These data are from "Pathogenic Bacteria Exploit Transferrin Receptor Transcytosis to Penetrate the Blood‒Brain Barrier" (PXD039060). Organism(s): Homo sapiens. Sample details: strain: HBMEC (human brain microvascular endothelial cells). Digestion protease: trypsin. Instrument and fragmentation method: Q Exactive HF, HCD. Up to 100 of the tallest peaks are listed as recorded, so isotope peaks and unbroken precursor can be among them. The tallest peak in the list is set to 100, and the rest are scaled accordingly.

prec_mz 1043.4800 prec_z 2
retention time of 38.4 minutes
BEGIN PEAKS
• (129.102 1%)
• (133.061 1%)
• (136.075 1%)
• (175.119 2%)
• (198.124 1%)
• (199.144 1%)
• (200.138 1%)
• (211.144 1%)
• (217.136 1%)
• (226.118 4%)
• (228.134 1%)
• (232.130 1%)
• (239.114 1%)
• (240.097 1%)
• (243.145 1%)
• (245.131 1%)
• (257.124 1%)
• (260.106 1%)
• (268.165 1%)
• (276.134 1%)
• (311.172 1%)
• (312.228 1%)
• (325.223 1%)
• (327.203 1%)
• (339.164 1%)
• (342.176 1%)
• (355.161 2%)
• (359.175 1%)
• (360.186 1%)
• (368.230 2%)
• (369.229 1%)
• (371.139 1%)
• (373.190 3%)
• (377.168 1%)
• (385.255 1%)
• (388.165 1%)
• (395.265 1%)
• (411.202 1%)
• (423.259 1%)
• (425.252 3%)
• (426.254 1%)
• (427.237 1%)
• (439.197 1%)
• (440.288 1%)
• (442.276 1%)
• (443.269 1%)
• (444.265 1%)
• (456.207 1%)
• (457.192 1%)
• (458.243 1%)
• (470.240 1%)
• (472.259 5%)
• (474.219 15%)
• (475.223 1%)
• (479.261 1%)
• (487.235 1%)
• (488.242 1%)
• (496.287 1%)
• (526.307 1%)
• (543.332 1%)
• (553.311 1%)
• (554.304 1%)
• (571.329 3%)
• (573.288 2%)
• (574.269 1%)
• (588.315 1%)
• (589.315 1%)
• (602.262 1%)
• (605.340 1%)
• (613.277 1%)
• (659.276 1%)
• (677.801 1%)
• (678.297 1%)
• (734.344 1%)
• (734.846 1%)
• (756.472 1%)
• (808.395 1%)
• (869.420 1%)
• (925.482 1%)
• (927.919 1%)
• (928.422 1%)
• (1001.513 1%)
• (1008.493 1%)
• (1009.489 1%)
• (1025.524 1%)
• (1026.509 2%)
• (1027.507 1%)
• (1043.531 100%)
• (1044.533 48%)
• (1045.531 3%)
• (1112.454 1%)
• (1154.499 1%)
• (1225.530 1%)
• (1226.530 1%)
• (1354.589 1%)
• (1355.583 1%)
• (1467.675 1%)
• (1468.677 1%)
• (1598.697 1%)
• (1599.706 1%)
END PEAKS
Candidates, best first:
1. KNPGVGNGDDEAAELMQQVN (confidence 90%)
Monoisotopic mass: 2084.9433 Da; Mass error: +1.0 ppm; Backbone bonds with an ion: 11 of 19; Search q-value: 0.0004; Taxon: Homo sapiens; Stretches of unproven order: K1-N2, P3-V5, N7-A12
Ion assignments: 133.061 = y1 | 226.118 = b2-NH3 | 232.130 = y2 | 243.145 = b2 | 342.176 = y3-H2O | 360.186 = y3 | 479.261 = b5-NH3 | 488.242 = y4 | 496.287 = b5 | 553.311 = b6 | 602.262 = y5-NH3 | 613.277 = b13++ | 677.801 = b14++ | 678.297 = b14++ isotope | 734.344 = b15++ | 734.846 = b15++ isotope | 927.919 = b18++ | 928.422 = b18++ isotope | 1154.499 = b12 | 1225.530 = b13 | 1226.530 = b13 isotope | 1354.589 = b14 | 1355.583 = b14 isotope | 1467.675 = b15 | 1468.677 = b15 isotope | 1598.697 = b16 | 1599.706 = b16 isotope